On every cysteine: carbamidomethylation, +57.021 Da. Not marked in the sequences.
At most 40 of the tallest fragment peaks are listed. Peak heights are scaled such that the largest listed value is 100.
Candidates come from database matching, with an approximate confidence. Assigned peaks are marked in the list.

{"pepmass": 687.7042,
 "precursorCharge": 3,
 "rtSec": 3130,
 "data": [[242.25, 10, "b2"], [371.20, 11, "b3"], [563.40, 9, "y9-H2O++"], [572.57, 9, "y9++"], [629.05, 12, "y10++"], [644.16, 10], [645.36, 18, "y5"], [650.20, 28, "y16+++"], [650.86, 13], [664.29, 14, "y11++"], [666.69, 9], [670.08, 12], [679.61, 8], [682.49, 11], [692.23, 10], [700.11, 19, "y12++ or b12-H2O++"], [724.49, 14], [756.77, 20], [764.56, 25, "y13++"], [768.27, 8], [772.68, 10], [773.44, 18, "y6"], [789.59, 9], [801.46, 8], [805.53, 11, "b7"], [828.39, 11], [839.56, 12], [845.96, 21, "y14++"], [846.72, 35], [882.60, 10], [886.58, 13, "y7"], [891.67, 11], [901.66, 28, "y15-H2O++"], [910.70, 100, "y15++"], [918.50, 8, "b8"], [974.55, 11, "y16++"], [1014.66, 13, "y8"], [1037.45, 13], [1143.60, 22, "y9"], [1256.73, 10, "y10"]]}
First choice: LKEYEAAIEQLKNEQVR - 99%
Modifications: none; Molecular formula: C90H149N25O30; Monoisotopic mass: 2060.0902 Da; Protein: ATPase family AAA domain-containing protein 3A (ATAD3A, A0ABM5EKP7); Precursor neutral mass: 2060.091 Da; Order taken from the database: E5-A6, N13-R17

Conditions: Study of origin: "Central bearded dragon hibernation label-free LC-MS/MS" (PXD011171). The specimen is from Pogona vitticeps. The enzyme used for digestion was trypsin. MS instrument: Orbitrap Fusion Lumos. The fragment scans are low resolution (about ±0.5 m/z).